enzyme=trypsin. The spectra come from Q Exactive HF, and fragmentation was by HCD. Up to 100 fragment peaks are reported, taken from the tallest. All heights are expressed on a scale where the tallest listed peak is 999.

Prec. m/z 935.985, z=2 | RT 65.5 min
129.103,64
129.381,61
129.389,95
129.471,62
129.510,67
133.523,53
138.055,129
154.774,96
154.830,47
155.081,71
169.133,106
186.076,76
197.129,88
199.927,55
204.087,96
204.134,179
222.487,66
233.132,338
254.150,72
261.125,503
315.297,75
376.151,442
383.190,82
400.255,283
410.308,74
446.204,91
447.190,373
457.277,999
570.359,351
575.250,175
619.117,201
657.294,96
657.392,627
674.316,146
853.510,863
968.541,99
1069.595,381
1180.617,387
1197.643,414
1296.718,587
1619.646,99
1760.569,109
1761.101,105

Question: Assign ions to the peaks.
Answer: 204.134: y2 +GK, 400.255: y4 +PV, 457.277: y5 +G, 570.359: y6 +I, 657.392: y7 +S, 853.510: y9 +PV, 968.541: y10 +D, 1069.595: y11 +T, 1197.643: y12 +Q, 1296.718: y13 +V, 261.125: b2 +M(+15.99)L, 376.151: b3 +D, 447.190: b4 +A, 575.250: b5 +Q, 674.316: b6 +V, 129.103: y1-H2O, 1180.617: y12-NH3, 197.129: b2-CH4SO, 383.190: b4-CH4SO, 657.294: b6-NH3, 233.132: a2, 155.081: internal GP, 254.150: internal GPV

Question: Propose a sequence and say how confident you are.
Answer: M(+15.99)LDAQVQTDPVSIGPVGK
Est. probability: 99%

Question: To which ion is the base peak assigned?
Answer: At m/z 457.277 the ion is y5, which denotes the last 5 residues (GPVGK), charge 1+.

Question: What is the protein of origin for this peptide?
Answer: Breast carcinoma-amplified sequence 1 (BCAS1, O75363), residues 565 to 582.

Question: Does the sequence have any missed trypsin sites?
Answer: None were missed.

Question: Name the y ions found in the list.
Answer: y2, y4, y5, y6, y7, y9, y10, y11, y12 and y13.